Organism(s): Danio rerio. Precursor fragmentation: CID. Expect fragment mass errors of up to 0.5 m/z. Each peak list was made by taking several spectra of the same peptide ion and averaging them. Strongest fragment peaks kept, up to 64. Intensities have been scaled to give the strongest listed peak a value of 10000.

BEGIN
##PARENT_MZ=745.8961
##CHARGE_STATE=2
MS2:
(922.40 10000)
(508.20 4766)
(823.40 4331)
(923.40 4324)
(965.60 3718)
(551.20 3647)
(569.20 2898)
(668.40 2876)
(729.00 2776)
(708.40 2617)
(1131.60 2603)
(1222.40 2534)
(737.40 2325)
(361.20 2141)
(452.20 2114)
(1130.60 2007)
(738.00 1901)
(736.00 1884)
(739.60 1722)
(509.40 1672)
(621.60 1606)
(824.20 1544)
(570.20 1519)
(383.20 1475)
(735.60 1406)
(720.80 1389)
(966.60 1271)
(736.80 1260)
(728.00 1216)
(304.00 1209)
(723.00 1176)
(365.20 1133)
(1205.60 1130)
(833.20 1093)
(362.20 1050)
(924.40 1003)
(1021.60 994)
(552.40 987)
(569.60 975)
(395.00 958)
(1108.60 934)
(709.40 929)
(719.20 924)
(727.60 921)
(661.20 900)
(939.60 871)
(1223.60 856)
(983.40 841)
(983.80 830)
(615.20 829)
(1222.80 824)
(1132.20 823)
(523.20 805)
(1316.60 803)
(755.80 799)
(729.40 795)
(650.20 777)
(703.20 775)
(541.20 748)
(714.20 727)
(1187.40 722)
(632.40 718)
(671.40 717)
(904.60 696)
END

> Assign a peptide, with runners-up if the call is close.
(ac)-LLNSVVDSLFGER
Confidence: firm
Other possibilities: none in contention

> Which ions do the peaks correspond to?
361.20 is y3 | 508.20 is y4 | 708.40 is y6 | 823.40 is y7 | 922.40 is y8 | 1021.60 is y9 | 1108.60 is y10 | 383.20 is b3 | 569.20 is b5 | 668.40 is b6 | 983.40 is b9 | 1130.60 is b10 | 1316.60 is b12 | 904.60 is y8-H2O | 1205.60 is y11-NH3 | 365.20 is b3-H2O | 452.20 is b4-H2O | 551.20 is b5-H2O | 965.60 is b9-H2O | 541.20 is a5 | 509.40 is y4 iso1 | 709.40 is y6 iso1 | 923.40 is y8 iso1 | 966.60 is b9-H2O iso1

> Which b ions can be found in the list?
b3, b5, b6, b9, b10 and b12.